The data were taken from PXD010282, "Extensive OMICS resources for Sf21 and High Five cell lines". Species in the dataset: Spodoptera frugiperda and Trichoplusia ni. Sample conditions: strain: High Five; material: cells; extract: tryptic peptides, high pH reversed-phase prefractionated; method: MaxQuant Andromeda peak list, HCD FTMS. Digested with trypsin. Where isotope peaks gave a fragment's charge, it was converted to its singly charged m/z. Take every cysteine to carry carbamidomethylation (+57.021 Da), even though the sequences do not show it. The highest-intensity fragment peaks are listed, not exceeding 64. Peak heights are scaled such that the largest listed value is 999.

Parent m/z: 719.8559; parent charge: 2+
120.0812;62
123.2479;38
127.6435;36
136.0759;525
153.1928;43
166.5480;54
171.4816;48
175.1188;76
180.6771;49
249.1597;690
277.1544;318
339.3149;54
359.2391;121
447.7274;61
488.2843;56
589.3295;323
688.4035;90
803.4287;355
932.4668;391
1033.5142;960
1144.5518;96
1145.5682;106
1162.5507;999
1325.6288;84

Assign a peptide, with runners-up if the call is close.
LYETEDVTEALR
Estimated probability: 0.99

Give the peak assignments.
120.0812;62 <unknown>
123.2479;38 <unknown>
127.6435;36 <unknown>
136.0759;525 <Imm-Y>
153.1928;43 <unknown>
166.5480;54 <unknown>
171.4816;48 <unknown>
175.1188;76 <y1+>
180.6771;49 <unknown>
249.1597;690 <a2+>
277.1544;318 <b2+>
339.3149;54 <unknown>
359.2391;121 <y3+>
447.7274;61 <unknown>
488.2843;56 <y4+>
589.3295;323 <y5+>
688.4035;90 <y6+>
803.4287;355 <y7+>
932.4668;391 <y8+>
1033.5142;960 <y9+>
1144.5518;96 <y10-H2O+>
1145.5682;106 <unknown>
1162.5507;999 <y10+>
1325.6288;84 <y11+>

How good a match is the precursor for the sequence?
That is an error of -1.0 ppm, since the calculated m/z is 719.8566.